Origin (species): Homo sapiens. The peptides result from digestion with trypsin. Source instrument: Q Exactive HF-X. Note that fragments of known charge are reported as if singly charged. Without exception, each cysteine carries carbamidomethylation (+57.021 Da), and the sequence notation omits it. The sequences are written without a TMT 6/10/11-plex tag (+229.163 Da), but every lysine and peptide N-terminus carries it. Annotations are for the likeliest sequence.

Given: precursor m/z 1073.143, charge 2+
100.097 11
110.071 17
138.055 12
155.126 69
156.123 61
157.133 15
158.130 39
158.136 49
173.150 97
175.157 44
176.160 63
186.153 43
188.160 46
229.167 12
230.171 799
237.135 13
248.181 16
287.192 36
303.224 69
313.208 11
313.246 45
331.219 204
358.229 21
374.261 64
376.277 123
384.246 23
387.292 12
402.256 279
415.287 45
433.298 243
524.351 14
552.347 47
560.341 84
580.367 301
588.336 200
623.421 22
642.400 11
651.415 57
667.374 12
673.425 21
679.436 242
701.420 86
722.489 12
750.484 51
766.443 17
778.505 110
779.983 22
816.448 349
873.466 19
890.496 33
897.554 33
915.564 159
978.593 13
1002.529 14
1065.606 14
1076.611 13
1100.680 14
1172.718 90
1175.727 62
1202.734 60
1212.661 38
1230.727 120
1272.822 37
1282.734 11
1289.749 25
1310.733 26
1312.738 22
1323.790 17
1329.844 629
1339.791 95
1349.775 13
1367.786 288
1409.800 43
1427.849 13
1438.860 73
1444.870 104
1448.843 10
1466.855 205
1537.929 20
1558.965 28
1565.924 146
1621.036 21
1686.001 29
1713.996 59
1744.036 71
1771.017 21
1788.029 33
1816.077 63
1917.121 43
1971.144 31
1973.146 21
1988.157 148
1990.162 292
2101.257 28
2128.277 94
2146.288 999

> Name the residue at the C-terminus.
Lysine, i.e. K.

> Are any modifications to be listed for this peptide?
Nope.

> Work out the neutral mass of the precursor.
Applying (m/z − 1.00728) × 2 yields 2144.271 Da.

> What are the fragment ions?
imm. H = 110.071; cleaved tag = 230.171; internal HV = 237.135; a1+ = 303.224; b1+ = 331.219; a2+ = 374.261; y1+ = 376.277; b2-H2O+ = 384.246; b2+ = 402.256; y2-H2O+ = 415.287; y2+ = 433.298; internal GKH = 552.347; a3+ = 560.341; y3+ = 580.367; b3+ = 588.336; internal GKHV = 651.415; internal DGKH = 667.374; a4+ = 673.425; y4+ = 679.436; b4+ = 701.420; y5+ = 778.505; b5+ = 816.448; b6+ = 873.466; y6+ = 915.564; a7+ = 1202.734; b7+ = 1230.727; y7+ = 1272.822; y8+ = 1329.844; a8+ = 1339.791; b8-H2O+ = 1349.775; b8+ = 1367.786; y9-NH3+ = 1427.849; a9+ = 1438.860; y9+ = 1444.870; b9-H2O+ = 1448.843; b9+ = 1466.855; a10+ = 1537.929; b10+ = 1565.924; y11+ = 1744.036

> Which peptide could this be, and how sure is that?
#1 TAWLDGKHVVFGK, high

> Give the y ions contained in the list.
y1, y2, y3, y4, y5, y6, y7, y8, y9 and y11.

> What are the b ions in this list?
b1, b2, b3, b4, b5, b6, b7, b8, b9 and b10.

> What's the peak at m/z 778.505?
Ion: y5+. m/z: 778.505. Corresponds to the last 5 residues (VVFGK), charge 1+.

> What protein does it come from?
Peptidyl-prolyl cis-trans isomerase B (PPIB, P23284), residues 159 to 171.